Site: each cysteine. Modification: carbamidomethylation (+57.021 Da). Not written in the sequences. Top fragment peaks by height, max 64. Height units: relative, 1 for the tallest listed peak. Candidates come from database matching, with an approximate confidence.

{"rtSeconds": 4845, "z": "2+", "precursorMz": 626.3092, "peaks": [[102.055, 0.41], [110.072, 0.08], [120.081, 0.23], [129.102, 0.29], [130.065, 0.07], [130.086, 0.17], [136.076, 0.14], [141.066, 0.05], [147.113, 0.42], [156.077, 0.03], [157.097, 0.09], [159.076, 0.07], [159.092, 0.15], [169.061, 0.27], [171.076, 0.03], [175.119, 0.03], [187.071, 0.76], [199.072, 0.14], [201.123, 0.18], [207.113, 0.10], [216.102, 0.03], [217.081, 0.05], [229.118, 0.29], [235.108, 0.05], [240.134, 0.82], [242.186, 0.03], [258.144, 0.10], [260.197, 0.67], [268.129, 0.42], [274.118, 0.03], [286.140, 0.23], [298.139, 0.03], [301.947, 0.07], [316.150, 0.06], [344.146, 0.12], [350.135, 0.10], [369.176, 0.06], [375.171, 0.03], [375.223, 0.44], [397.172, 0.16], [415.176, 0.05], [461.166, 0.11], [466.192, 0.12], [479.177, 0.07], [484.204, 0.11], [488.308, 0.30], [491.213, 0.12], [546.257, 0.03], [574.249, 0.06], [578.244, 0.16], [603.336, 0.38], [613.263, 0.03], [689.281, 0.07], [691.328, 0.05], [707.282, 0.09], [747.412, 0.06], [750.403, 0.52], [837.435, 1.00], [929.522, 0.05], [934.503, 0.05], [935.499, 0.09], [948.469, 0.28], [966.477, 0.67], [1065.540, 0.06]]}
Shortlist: {"EGVESFDIDIK": "99%"}
Modified residues: none | Error: +0.6 ppm | Cleavage: one end was not made by the enzyme
Ion assignments:
  147.113 y1
  260.197 y2
  375.223 y3
  488.308 y4
  603.336 y5
  750.403 y6
  837.435 y7
  966.477 y8
  1065.540 y9
  187.071 b2
  286.140 b3
  129.102 y1-H2O
  130.086 y1-NH3
  242.186 y2-H2O
  948.469 y8-H2O
  169.061 b2-H2O
  268.129 b3-H2O
  397.172 b4-H2O
  484.204 b5-H2O
  102.055 a1
  159.076 a2
  258.144 a3
  157.097 GV internal
  199.072 ES-H2O internal
  201.123 VE-CO internal
  207.113 SF-CO internal
  217.081 ES internal
  229.118 VE internal
  235.108 SF internal
  298.139 VES-H2O internal
  316.150 VES internal
  344.146 DID internal
  350.135 SFD internal
  479.177 ESFD internal
  491.213 FDID internal
  120.081 Imm-F

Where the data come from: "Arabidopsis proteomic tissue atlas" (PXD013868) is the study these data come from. The sample is from Arabidopsis thaliana. Conditions of this sample: strain: Columbia-0; genotype: wild type. Digestion of the proteins employed trypsin. Fragment spectra were generated by HCD and measured on Q Exactive HF.